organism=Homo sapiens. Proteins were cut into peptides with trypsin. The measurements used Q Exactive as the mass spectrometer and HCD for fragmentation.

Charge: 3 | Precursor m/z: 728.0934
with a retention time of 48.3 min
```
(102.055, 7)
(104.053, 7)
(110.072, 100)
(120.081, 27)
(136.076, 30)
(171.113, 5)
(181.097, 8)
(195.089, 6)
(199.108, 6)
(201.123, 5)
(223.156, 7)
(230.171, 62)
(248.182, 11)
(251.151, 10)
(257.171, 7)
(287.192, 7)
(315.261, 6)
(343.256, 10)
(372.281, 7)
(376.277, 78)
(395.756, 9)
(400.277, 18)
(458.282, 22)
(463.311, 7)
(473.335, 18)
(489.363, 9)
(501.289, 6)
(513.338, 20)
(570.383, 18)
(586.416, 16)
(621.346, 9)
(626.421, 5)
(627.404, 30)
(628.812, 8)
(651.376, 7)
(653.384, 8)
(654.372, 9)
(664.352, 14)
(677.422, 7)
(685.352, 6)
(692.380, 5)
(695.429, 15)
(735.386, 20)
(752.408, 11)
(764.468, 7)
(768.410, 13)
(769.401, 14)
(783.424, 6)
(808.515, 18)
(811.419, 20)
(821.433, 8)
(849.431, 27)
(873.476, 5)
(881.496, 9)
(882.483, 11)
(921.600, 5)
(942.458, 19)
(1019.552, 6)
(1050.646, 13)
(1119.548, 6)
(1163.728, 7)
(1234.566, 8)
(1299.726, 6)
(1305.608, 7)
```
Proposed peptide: [TMT6plex]-GLPPTLLELHLDYN[Deamidated]K[TMT6plex] - moderate, 70%; or [TMT6plex]-GLPPTLLELHLDYNK[TMT6plex] picked at isotope +1 - very low, 20%
The extra dalton could be deamidation or an isotope peak.
Source protein: Asporin (ASPN, Q9BXN1); Organism: Homo sapiens; Observed mass: 2181.258 Da
Peak annotations (top candidate):
102.055	immonium E
110.072	immonium H
136.076	immonium Y
230.171	cleaved tag
287.192	b1
372.281	a2
376.277	y1
400.277	b2
651.376	internal PPTLLE
654.372	y3
677.422	b5-H2O
695.429	b5
769.401	y4
808.515	b6
882.483	y5
921.600	b7
1019.552	y6
1050.646	b8
1163.728	b9